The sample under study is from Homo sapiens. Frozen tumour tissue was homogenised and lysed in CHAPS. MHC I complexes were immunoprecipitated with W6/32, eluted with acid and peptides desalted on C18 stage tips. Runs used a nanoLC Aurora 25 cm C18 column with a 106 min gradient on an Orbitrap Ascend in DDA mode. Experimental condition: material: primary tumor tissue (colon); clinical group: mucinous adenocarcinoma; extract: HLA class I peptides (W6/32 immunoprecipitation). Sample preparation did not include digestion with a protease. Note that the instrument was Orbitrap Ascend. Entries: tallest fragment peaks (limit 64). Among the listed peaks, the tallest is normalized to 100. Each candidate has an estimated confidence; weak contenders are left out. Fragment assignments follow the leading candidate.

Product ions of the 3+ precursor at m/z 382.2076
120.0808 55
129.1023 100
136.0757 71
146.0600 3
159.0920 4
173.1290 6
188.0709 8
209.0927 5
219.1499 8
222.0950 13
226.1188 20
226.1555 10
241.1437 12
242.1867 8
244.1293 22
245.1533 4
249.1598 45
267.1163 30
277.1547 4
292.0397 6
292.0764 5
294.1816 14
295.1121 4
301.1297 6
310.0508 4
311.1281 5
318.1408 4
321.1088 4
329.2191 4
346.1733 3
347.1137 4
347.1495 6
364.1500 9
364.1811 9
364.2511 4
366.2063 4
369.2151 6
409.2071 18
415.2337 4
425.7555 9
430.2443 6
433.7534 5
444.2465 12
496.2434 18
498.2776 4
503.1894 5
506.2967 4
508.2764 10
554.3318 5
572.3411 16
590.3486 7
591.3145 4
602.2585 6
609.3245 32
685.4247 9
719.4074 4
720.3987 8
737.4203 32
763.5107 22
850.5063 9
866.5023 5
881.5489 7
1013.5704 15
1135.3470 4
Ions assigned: imm(F) at 120.0808 | imm(Y) at 136.0757 | int(LK) at 242.1867 | int(DK) at 244.1293 | a2 at 267.1163 | y2-NH3 at 277.1547 | y2 at 294.1816 | b2 at 295.1121 | int(KTV) at 329.2191 | y6²⁺ at 369.2151 | y3 at 409.2071 | y7²⁺ at 425.7555 | int(KTVD) at 444.2465 | y8-H2O²⁺ at 498.2776 | int(YLKT) at 506.2967 | y4 at 508.2764 | y5-H2O at 591.3145 | y5 at 609.3245 | y6-H2O at 719.4074 | y6-NH3 at 720.3987 | y6 at 737.4203 | y7 at 850.5063 | y8 at 1013.5704
Peptide call: MYLKTVDKF [secure]
Formula: C54H85N11O14S; Precursor error: +1.0 ppm; Organism: Homo sapiens; Neutral mass: 1143.601 Da; Order not shown by the fragments: K8-F9